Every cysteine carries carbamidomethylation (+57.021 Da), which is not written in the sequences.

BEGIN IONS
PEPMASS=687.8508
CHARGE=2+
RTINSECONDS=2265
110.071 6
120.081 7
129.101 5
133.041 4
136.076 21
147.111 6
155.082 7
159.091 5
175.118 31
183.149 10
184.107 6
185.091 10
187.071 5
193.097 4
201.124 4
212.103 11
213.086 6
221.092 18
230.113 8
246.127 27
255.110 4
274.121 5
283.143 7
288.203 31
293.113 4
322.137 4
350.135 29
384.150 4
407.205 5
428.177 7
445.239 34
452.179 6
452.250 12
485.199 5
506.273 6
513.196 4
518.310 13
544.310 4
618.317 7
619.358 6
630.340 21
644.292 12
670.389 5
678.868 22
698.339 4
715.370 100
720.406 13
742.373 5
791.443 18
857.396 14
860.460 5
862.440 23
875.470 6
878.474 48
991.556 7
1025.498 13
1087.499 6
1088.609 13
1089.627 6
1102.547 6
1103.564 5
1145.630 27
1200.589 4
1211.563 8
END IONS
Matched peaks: 175.118: y1, 255.110: b2-NH3, 288.203: y2, 384.150: b3-NH3, 518.310: y4, 630.340: y10 2+, 742.373: b6, 857.396: b7, 875.470: y7, 1087.499: b9, 1103.564: y9, 1200.589: b10
Candidate sequences:
1. DREVIEDVMLR (near certain)
Mods: none | Formula: C57H99N17O20S | Calculated monoisotopic mass: 1373.6973 Da | Share of listed intensity explained: 18% | Bond coverage: 7 of 10 | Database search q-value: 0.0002 | Source protein: ENDOD1 protein (ENDOD1, A7YY77)
Likely co-fragmented peptide: YGEYFPGTGDLR, 2+, precursor 687.82. Ions: 221.092: b2, 350.135: b3, 513.196: b4, 618.317: y6, 715.370: y7, 862.440: y8, 1025.498: y9, 1211.563: y11

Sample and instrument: Derived from Bos taurus. The sample: strain: Holstein; material: rumen epithelium. Proteins were cut into peptides with trypsin. Tandem mass spectra were obtained on Q Exactive HF by means of HCD fragmentation.